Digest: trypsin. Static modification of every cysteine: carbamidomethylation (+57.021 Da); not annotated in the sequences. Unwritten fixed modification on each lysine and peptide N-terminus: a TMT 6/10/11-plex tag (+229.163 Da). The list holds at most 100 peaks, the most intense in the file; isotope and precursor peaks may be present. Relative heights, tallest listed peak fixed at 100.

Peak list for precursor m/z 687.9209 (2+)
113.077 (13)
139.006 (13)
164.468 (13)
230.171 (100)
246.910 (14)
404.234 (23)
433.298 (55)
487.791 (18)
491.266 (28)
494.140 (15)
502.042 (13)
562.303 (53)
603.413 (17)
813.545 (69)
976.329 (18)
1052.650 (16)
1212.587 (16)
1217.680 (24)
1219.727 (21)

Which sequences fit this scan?
1. SSSAPLGLGK | 99%

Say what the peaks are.
230.171: whole tag, 404.234: b2, 433.298: y2, 491.266: b3, 562.303: b4, 813.545: y6

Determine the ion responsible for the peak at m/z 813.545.
That peak, m/z 813.545, is y6: the last 6 residues (PLGLGK), charge 1+.

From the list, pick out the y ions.
y2 and y6.